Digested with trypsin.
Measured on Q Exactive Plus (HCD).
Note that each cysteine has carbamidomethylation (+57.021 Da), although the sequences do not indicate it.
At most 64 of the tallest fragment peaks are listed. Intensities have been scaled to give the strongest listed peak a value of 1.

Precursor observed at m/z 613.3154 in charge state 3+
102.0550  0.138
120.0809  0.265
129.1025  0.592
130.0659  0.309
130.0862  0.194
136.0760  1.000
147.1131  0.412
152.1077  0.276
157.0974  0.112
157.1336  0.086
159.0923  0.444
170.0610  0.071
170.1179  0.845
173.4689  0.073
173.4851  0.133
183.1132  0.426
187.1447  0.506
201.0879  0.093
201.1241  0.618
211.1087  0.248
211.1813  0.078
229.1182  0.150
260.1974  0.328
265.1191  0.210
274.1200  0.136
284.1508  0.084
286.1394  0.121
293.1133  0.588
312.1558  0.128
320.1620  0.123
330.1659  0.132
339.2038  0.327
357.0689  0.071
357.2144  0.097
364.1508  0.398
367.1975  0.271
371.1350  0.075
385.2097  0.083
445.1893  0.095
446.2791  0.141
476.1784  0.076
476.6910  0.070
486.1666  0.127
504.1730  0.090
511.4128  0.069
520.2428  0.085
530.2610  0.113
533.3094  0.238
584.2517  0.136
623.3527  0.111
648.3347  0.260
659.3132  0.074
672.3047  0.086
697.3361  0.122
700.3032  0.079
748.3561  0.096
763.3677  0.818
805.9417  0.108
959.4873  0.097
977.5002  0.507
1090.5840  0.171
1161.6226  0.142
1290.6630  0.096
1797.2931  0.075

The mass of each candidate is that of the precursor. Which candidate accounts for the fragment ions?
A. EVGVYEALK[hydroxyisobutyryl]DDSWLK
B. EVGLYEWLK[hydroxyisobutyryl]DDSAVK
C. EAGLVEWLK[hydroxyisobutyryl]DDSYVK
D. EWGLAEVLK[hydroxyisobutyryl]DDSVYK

The answer is A, EVGVYEALK[hydroxyisobutyryl]DDSWLK.

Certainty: 0.90
Matched peaks:
a1+	102.0550
y1-H2O+	129.1025
y1-NH3+	130.0862
Y immonium	136.0760
y1+	147.1131
int(VG)	157.0974
W immonium	159.0923
int(EA)	201.0879
a2+	201.1241
b2-H2O+	211.1087
b2+	229.1182
y2+	260.1974
int(YE-CO)	265.1191
int(SW)	274.1200
b3+	286.1394
int(YE)	293.1133
int(GVY)	320.1620
int(K[hydroxyisobutyryl]D)	330.1659
a4+	357.2144
int(YEA)	364.1508
b4-H2O+	367.1975
b4+	385.2097
y3+	446.2791
int(DDSW)	504.1730
b5-H2O+	530.2610
y4+	533.3094
y5+	648.3347
b6-H2O+	659.3132
b7+	748.3561
y6+	763.3677
y7-H2O+	959.4873
y7+	977.5002
y8+	1090.5840
y9+	1161.6226
y10+	1290.6630